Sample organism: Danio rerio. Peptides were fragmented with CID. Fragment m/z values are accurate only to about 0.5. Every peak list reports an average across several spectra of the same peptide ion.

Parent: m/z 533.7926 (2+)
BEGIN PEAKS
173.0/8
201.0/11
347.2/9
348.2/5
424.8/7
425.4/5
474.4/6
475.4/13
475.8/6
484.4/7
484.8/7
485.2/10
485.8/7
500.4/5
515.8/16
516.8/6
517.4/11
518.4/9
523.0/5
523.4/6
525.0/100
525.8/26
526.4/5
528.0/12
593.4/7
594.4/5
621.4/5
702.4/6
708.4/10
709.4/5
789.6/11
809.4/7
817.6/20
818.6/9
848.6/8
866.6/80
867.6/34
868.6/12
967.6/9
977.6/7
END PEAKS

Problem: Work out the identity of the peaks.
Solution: 525.0 [p-H2O^2] | 866.6 [y(8)] | 867.6 [y(8) isotope] | 475.4 [y(9)-H2O^2] | 201.0 [b(2)] | 708.4 [y(6)] | 347.2 [y(3)] | 967.6 [y(9)] | 848.6 [y(8)-H2O] | 173.0 [a(2)] | 484.4 [y(9)^2] | 809.4 [y(7)] | 474.4 [b(5)] | 702.4 [b(7)-H2O] | 621.4 [b(6)] | 709.4 [y(6) isotope]

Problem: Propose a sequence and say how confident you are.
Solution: VTGTDFVSLK, probability 99%